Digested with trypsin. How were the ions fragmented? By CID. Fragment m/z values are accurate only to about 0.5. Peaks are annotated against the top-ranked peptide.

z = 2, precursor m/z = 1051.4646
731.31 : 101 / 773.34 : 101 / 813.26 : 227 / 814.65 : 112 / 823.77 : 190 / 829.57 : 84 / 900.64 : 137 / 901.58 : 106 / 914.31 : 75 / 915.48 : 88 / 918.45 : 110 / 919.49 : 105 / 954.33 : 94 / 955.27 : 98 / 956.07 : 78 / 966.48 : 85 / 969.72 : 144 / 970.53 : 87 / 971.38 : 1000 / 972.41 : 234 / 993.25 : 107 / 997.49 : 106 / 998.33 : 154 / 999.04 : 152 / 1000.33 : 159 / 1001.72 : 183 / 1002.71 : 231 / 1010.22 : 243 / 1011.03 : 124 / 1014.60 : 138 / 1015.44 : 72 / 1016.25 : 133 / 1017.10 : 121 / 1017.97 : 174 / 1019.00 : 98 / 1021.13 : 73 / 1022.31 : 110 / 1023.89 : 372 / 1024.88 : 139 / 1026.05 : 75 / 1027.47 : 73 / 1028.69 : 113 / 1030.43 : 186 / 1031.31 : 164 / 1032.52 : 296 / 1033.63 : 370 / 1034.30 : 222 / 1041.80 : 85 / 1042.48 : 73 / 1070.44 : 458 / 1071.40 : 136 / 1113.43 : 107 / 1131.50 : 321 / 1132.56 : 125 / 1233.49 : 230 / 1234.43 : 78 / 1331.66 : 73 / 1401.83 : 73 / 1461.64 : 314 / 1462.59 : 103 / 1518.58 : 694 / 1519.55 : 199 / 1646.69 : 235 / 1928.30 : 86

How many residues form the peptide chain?
19 residues in total.

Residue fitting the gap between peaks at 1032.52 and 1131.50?
gap=98.98; residue=valine (V); residue mass=99.07

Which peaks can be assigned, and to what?
y12++ 731.31; y6 813.26; y14++ 823.77; y7 914.31; y8-NH3 954.33; y17++ 966.48; y8 971.38; y8 iso1 972.41; b10 1032.52; p-H2O++ 1042.48; y9 1070.44; y9 iso1 1071.40; b11-H2O 1113.43; b11 1131.50; b11 iso1 1132.56; y10 1233.49; y10 iso1 1234.43; y12 1461.64; y12 iso1 1462.59; y13 1518.58; y13 iso1 1519.55; y14 1646.69

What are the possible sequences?
GLDGIQGPMYVGTGC[+57.0215]C[+57.0215]FNR
Est. probability: 0.99

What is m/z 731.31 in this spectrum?
m/z: 731.31 | Ion: y12++ | Description: the last 12 residues (PMYVGTGCCFNR), charge 2+

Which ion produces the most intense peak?
Peak m/z 971.38 -> y8: the last 8 residues (GTGCCFNR), charge 1+.